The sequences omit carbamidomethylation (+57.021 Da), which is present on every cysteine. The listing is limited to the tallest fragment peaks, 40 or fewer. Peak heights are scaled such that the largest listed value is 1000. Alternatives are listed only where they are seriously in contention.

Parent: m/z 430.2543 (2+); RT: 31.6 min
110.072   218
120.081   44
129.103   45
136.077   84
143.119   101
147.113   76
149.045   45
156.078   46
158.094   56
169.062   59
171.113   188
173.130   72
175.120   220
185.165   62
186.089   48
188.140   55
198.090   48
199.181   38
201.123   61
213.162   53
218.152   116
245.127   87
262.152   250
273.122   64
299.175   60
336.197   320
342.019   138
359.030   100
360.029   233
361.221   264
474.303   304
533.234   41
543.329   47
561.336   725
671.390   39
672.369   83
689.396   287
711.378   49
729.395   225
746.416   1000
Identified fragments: y_1 at 175.120, y_2 at 262.152, y_3 at 361.221, y_4 at 474.303, y_5 at 561.336, y_6 at 689.396, y_7 at 746.416, b_2 at 171.113, b_3 at 299.175, y_1-NH3 at 158.094, y_2-NH3 at 245.127, y_5-H2O at 543.329, y_6-H2O at 671.390, y_6-NH3 at 672.369, y_6-H2O^2 at 336.197, y_7-NH3 at 729.395, a_2 at 143.119, SL-CO internal at 173.130, LV-CO internal at 185.165, GQ internal at 186.089, SL internal at 201.123, LV internal at 213.162, GQS internal at 273.122
Peptide candidates:
1) LGQSLVSR: near certain, 99%
Theoretical neutral mass: 858.4923 Da | Error: +2.0 ppm | Share of listed intensity explained: 76% | Bond coverage: 7 of 7 | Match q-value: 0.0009 | From protein: Aspartate dehydrogenase domain-containing protein (ASPDH, A6ND91) | Organism: Homo sapiens | Stretches of unproven order: none

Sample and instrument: The sample is from Homo sapiens. Experimental condition: material: laser-microdissected kidney biopsy tissue (FFPE); clinical group: idiopathic nephrotic syndrome. The sample was digested using trypsin. Acquired on Orbitrap Exploris 480 with HCD.